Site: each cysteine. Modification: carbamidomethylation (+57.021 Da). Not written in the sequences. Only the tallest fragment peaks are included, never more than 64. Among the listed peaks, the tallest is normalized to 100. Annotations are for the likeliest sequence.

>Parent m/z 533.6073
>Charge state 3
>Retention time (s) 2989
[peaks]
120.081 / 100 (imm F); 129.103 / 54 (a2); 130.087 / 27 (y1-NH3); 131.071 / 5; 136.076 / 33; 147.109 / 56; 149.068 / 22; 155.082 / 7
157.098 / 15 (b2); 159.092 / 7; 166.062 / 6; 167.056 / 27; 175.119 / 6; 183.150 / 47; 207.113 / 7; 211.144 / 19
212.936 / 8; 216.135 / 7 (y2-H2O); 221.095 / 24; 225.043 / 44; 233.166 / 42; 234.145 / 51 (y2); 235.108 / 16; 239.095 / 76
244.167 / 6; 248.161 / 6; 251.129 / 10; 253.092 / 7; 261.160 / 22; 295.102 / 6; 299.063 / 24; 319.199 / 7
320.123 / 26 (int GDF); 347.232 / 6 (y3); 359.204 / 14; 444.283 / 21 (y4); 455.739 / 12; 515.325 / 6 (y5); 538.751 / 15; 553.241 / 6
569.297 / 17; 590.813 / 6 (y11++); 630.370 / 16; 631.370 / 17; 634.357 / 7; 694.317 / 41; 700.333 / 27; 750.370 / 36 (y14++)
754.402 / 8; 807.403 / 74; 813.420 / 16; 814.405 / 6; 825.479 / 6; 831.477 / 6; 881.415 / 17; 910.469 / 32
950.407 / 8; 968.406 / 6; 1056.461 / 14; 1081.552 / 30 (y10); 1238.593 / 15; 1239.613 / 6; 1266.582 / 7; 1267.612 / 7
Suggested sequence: VGDFVSIQESAPISK, carrying a sodium ion in place of a proton (+21.982 Da) at an undetermined site 90%
Protein: Small ribosomal subunit protein uS17 (rpsQ, Q57CR7)
Position in protein: 53-67
Neutral mass: 1597.800 Da

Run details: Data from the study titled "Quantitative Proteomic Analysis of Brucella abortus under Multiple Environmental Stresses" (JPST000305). Organism(s): Brucella abortus. Conditions of this sample: strain: 104-M; material: cells. Digestion was done with trypsin. The mass spectrometer was Q Exactive.